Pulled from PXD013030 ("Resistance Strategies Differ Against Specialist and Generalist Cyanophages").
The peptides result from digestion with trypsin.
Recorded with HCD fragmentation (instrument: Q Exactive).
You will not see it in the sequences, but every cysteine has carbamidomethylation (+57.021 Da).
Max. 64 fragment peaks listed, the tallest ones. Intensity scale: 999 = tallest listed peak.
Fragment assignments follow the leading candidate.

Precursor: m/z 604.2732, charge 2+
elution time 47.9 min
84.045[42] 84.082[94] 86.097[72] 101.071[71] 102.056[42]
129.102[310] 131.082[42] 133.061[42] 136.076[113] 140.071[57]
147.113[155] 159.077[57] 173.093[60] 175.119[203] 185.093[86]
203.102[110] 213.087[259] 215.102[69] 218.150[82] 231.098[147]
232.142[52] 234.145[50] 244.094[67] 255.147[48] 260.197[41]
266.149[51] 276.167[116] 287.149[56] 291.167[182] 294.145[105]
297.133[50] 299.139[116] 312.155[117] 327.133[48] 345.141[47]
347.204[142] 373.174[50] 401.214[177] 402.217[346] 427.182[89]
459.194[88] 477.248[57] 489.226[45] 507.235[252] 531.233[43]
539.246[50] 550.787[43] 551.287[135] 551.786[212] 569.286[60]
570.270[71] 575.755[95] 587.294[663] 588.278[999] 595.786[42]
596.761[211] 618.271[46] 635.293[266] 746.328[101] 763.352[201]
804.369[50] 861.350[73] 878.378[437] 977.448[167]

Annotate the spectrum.
175.119 y1+; 276.167 y2+; 347.204 y3+; 507.235 y4+; 635.293 y5+; 763.352 y6+; 878.378 y7+; 977.448 y8+; 489.226 y8++; 231.098 b2+; 618.271 y5-NH3+; 746.328 y6-NH3+; 373.174 y6-H2O++; 531.233 y9-NH3++; 213.087 b2-H2O+; 312.155 b3-H2O+; 427.182 b4-H2O+; 102.056 a1+; 203.102 a2+; 84.045 imm(E-H2O); 101.071 imm(Q)

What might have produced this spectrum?
  ETVDQQCATR | 0.99

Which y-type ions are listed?
y1, y2, y3, y4, y5, y6, y7 and y8.